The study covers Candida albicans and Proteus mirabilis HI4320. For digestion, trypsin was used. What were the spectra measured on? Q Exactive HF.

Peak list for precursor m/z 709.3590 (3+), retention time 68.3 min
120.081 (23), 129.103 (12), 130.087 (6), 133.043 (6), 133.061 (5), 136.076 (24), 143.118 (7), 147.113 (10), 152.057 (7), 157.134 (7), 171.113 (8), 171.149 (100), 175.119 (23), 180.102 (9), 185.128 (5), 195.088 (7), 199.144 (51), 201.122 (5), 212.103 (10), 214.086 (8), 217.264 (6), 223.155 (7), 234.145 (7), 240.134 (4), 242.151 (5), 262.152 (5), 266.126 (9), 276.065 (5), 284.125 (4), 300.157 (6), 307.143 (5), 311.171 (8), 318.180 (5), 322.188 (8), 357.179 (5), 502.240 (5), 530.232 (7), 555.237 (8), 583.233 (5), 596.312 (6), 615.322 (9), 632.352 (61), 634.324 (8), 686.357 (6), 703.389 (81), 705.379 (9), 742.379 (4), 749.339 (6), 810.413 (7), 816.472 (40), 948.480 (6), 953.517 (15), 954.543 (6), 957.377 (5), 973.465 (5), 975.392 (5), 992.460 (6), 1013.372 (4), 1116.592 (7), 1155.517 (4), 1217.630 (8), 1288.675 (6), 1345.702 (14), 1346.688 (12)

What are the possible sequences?
VVVDC(cam)AHGATYHIAPNVFR
Confidence: high

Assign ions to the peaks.
175.119 → y1 +R
322.188 → y2 +F
632.352 → y5 +PNV
703.389 → y6 +A
816.472 → y7 +I
1116.592 → y9 +YH
1217.630 → y10 +T
1288.675 → y11 +A
1345.702 → y12 +G
199.144 → b2 +VV
615.322 → y5-NH3
686.357 → y6-NH3
992.460 → b10-H2O
1155.517 → b11-H2O
171.149 → a2
157.134 → internal IA-CO
185.128 → internal IA
195.088 → internal HG
212.103 → internal PN
266.126 → internal AHG
276.065 → internal DC(cam)
311.171 → internal PNV
120.081 → imm(F)
133.043 → imm(C(cam))
136.076 → imm(Y)

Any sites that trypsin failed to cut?
None present.

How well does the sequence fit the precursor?
That is an error of +1.1 ppm, since the calculated m/z is 709.3582.

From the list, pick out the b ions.
b2.

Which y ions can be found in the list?
y1, y2, y5, y6, y7, y9, y10, y11 and y12.